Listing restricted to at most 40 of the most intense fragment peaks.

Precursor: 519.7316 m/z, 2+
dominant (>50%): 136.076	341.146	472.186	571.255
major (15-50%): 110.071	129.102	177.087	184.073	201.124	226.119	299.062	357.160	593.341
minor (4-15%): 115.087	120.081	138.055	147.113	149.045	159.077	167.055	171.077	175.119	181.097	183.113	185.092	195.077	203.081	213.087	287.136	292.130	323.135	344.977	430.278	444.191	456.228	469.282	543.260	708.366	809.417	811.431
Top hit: DPQMVYQSA [high]
Modifications: none; Chemical formula: C44H67N11O16S; Calculated mass: 1037.4488 Da; Precursor error: -0.1 ppm; Explained intensity: 58%; Backbone bonds with an ion: 5 of 8; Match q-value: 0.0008; Protein match: Angiomotin-like protein 1 (AMOTL1, Q8IY63); Neutral mass: 1037.449 Da; Order not fixed by the main ion series: D1-P2, Y6-Q7, S8-A9
Identified fragments:
| m/z | ion |
|---|---|
| 136.076 | Imm-Y |
| 159.077 | y2-H2O |
| 177.087 | y2 |
| 185.092 | a2 |
| 195.077 | b2-H2O |
| 213.087 | b2 |
| 226.119 | internal-PQ |
| 287.136 | y3-H2O |
| 292.130 | internal-YQ |
| 323.135 | b3-H2O |
| 341.146 | b3 |
| 357.160 | internal-PQM |
| 444.191 | a4 |
| 456.228 | internal-PQMV |
| 472.186 | b4 |
| 543.260 | a5 |
| 571.255 | b5 |
Likely interfering peptide: EVTDYAIAR, 2+, precursor 519.27. Ions: y1 175.119, y4 430.278, y5 593.341, y6 708.366, y7 809.417

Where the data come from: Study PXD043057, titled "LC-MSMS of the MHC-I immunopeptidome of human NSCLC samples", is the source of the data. The material is from Homo sapiens. Recorded for this sample: material: lung tumor tissue; clinical group: non-small cell lung carcinoma; extract: MHC class I immunoprecipitation (W6/32), eluted peptides. Which protease was used? None; the peptides were measured undigested. Acquisition was done on orbitrap.